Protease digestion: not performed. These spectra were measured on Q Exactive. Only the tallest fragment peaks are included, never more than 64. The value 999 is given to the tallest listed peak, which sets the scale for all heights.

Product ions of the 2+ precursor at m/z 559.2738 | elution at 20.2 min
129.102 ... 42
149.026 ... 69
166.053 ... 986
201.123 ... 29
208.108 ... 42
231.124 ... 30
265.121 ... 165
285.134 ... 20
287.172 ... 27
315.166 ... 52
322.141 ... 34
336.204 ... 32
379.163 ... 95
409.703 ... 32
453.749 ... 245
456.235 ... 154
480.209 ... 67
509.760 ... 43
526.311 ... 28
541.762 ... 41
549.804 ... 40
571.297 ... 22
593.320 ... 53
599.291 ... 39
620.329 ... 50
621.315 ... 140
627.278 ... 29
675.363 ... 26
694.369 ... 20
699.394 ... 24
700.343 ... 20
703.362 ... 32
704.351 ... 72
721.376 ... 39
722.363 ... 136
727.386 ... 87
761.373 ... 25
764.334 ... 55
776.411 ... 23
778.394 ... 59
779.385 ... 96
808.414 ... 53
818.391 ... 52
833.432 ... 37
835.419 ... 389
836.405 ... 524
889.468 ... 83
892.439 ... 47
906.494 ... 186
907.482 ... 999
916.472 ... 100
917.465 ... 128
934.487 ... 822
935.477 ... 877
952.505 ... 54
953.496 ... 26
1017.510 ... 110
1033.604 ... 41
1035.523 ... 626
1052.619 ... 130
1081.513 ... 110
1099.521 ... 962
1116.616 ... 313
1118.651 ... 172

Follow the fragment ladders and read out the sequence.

At charge 2+, a precursor m/z of 559.2738 gives a neutral mass of 1116.533 Da.

From a start of water plus a proton (19.018), the y ions read from the C-terminal end:
y1 166.053: +147.035 = M(+15.99)
y2 265.121: +99.068 = V
y3 322.141: +57.020 = G
y4 379.163: +57.022 = G
y5 480.209: +101.046 = T
y6 627.278: +147.069 = F
y7 764.334: +137.056 = H
y8 892.439: +128.105 = K
Gap from the last y ion to MH+: 225.10 = maybe P + Q; order not shown

Result: <gap 225.10>KHFTGGVM(ox), incomplete where a mass is shown.

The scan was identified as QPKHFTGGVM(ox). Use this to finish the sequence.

225.10 Da is QP, whose residues add up to 225.111.
The whole peptide comes to 1116.539 Da, against 1116.533 measured.

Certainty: 99%
Fragment ions: 166.05 = y1 | 201.12 = y2-CH4SO | 208.11 = b2-H2O | 265.12 = y2 | 285.13 = HF internal | 315.17 = y4-CH4SO | 322.14 = y3 | 336.20 = b3-H2O | 379.16 = y4 | 480.21 = y5 | 620.33 = b5-H2O | 621.32 = b5-NH3 | 627.28 = y6 | 700.34 = y7-CH4SO | 721.38 = b6-H2O | 722.36 = b6-NH3 | 764.33 = y7 | 778.39 = b7-H2O | 779.39 = b7-NH3 | 835.42 = b8-H2O | 836.41 = b8-NH3 | 892.44 = y8 | 934.49 = b9-H2O | 935.48 = b9-NH3 | 952.51 = b9